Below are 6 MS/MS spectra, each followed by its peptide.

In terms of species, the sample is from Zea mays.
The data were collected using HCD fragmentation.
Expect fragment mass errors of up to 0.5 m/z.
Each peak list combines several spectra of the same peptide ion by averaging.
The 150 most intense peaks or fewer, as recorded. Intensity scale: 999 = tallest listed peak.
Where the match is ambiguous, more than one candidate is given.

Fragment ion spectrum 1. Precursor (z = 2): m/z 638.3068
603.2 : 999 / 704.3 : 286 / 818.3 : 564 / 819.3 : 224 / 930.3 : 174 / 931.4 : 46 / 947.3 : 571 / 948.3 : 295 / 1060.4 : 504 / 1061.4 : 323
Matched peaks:
y5	603.2
y6 +T	704.3
y7 +N	818.3
y8 +E	947.3
y9 +L	1060.4
y8-NH3	930.3
y7 M+1	819.3
y8-NH3 M+1	931.4
y8 M+1	948.3
y9 M+1	1061.4
Peptide matches:
1) TNLENTPETEK, probability 99%

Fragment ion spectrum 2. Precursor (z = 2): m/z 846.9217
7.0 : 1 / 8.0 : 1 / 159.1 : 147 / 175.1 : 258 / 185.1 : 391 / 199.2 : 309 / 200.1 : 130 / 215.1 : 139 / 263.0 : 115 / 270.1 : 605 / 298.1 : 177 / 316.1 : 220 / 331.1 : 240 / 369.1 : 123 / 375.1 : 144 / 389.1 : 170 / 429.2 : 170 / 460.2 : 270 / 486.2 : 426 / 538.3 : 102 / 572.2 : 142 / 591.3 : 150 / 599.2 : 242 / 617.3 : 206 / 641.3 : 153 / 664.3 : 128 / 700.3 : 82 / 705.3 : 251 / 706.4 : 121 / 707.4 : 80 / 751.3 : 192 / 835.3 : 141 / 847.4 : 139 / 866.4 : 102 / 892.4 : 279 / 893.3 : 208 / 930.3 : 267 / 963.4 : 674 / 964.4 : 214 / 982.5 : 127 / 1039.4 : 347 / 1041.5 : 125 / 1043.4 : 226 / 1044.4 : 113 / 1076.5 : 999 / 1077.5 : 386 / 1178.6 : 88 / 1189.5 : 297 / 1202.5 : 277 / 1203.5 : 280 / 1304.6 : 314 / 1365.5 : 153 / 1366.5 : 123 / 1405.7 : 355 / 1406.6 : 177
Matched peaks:
y3 +AIK	331.1
y4 +E	460.2
y5 +M	591.3
y6 +N	705.3
y8 +EE	963.4
y9 +L	1076.5
y10 +I	1189.5
y11 +D	1304.6
y12 +T	1405.7
b4	389.1
b6 +DI	617.3
b3-H2O	270.1
b5-H2O	486.2
b6-H2O	599.2
y6 M+1	706.4
y8 M+1	964.4
y9 M+1	1077.5
y12 M+1	1406.6
Peptide matches:
1) STVTDILEENMEAIK, probability 99%

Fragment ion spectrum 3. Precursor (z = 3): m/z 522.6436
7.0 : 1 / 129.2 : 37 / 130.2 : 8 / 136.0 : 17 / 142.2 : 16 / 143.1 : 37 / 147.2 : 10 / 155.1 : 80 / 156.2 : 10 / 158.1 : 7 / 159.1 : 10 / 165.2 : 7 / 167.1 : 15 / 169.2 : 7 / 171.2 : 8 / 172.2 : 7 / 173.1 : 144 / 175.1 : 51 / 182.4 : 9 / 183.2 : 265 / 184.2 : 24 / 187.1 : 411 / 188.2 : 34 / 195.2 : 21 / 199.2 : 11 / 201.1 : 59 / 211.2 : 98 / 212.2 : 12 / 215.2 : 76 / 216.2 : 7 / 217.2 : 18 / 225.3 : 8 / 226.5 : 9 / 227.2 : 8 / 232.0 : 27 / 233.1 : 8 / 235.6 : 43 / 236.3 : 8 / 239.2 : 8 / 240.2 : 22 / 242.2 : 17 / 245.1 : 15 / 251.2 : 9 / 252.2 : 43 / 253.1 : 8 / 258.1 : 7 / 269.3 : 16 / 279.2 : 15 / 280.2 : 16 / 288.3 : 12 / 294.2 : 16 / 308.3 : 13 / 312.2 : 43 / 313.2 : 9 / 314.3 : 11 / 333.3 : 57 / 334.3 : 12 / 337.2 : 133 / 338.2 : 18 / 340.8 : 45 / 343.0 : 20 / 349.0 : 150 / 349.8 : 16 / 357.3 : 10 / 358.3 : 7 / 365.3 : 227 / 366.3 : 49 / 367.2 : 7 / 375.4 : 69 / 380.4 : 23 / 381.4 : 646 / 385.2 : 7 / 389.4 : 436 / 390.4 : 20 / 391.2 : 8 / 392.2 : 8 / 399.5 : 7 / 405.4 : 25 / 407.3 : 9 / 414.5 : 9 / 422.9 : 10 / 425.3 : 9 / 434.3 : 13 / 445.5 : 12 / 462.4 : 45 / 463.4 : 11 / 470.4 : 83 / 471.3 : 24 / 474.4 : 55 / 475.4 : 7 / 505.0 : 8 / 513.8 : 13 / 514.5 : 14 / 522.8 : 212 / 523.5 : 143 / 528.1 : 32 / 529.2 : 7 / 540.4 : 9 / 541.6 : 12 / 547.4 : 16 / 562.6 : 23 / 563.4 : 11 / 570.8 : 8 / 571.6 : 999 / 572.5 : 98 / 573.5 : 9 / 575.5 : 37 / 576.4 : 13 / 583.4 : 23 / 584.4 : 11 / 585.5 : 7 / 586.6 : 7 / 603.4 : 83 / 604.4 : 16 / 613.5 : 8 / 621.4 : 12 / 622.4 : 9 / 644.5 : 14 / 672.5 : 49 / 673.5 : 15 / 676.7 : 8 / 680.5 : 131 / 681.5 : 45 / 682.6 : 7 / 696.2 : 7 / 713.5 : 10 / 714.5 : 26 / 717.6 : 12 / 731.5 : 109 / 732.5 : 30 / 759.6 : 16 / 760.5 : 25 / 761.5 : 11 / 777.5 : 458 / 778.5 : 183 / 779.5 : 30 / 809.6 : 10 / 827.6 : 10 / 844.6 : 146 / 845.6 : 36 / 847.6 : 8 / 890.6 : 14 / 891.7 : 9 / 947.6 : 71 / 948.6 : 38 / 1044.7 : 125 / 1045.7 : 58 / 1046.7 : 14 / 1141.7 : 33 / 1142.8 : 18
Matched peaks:
y1 +R	175.1
y3 +TG	333.3
y4 +H	470.4
y5 +L	583.4
y6 +P	680.5
y6 2+	340.8
y7 +P	777.5
y7 2+	389.4
y9 +GL	947.6
y9 2+	474.4
y10 +P	1044.7
y10 3+	349.0
y11 +P	1141.7
y11 2+	571.6
y11 3+	381.4
b3 +TLP	312.2
y7-NH3	760.5
y7-H2O 2+	380.4
a2	187.1
y4 M+1	471.3
y5 M+1	584.4
y6 M+1	681.5
y7-NH3 M+1	761.5
y7 M+1	778.5
y9 M+1	948.6
y10 M+1	1045.7
y11 M+1	1142.8
Peptide matches:
1) TLPIPPGLPPLHTGR, probability 99%

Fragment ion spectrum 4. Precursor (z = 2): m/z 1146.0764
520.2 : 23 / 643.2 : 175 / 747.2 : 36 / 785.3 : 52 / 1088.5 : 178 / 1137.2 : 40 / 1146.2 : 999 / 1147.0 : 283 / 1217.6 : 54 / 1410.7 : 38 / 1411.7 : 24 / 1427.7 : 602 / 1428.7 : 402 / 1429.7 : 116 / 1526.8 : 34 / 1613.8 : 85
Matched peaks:
y5	643.2
y9	1088.5
y10 +E	1217.6
y12 +PI	1427.7
y13 +V	1526.8
y14 +S	1613.8
y12-NH3	1410.7
b7-H2O	747.2
p-H2O 2+	1137.2
y12-NH3 M+1	1411.7
y12 M+1	1428.7
Peptide matches:
1) SQADYISVPIEGPYKPAHYR, probability 90%

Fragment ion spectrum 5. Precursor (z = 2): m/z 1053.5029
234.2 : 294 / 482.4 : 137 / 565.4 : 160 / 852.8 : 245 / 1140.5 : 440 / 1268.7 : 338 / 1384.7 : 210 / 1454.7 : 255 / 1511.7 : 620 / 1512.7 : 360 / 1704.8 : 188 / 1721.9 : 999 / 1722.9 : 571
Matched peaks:
y2 +SK	234.2
y10	1140.5
y11 +Q	1268.7
y13 +AD	1454.7
y14 +G	1511.7
y16 +PL	1721.9
b5	482.4
y16-NH3	1704.8
y16-H2O 2+	852.8
y14 M+1	1512.7
y16 M+1	1722.9
Peptide matches:
1) SALLPLGADQYNDANAEESK, probability 90%

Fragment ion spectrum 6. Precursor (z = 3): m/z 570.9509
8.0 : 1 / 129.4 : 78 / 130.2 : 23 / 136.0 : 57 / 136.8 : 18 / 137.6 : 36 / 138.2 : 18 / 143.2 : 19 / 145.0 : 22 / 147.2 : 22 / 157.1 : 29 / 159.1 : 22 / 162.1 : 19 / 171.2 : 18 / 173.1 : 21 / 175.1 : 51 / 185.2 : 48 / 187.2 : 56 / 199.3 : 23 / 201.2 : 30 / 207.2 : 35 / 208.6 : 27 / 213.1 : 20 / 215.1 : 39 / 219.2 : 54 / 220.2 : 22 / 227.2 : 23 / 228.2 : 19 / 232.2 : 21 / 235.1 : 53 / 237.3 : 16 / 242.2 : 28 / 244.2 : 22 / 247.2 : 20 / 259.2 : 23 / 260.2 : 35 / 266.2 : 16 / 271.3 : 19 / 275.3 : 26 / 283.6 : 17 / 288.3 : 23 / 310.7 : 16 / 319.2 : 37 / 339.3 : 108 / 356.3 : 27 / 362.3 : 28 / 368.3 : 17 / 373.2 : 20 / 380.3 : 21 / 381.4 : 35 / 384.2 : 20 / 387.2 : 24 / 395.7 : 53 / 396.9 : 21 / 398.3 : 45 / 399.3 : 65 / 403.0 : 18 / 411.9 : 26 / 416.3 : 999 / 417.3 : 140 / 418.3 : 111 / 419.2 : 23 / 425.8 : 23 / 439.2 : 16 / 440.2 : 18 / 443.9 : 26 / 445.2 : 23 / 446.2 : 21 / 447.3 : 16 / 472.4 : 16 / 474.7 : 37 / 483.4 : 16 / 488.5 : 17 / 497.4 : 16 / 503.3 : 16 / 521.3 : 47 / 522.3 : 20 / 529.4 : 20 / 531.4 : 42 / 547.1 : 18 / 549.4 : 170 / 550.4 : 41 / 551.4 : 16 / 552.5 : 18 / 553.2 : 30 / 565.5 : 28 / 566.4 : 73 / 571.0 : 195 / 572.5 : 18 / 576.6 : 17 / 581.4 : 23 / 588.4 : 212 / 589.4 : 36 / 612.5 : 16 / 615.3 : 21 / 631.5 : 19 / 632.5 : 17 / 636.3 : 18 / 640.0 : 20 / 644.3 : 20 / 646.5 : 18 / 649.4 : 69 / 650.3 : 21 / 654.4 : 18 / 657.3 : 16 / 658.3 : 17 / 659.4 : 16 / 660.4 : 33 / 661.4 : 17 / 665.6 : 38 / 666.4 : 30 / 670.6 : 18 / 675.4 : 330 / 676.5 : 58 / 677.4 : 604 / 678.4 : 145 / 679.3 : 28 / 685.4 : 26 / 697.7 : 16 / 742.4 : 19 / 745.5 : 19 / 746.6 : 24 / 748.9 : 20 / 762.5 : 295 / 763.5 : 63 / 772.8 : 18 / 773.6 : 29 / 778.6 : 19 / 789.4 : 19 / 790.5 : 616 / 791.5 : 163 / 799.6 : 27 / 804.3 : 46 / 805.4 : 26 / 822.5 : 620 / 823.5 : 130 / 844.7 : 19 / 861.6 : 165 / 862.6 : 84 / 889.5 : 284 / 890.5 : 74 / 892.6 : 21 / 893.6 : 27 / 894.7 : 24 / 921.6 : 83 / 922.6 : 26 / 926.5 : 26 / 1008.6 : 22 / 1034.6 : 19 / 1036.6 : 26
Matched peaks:
y1 +R	175.1
y2 +G	232.2
y3 +S	319.2
y4 +P	416.3
y6 +GD	588.4
y7 +S	675.4
y8 +F	822.5
y9 +V	921.6
b4	549.4
b5 +Q	677.4
b5 2+	339.3
b6 +L	790.5
b7 +V	889.5
b8 +F	1036.6
y4-H2O	398.3
y4-NH3	399.3
b5-NH3	660.4
a6	762.5
a7	861.6
y4 M+1	417.3
b4 M+1	550.4
y6 M+1	589.4
b5-NH3 M+1	661.4
y7 M+1	676.5
b5 M+1	678.4
b6 M+1	791.5
y8 M+1	823.5
b7 M+1	890.5
y9 M+1	922.6
Peptide matches:
1) RNFMQLVFSGDPSGR, probability 99%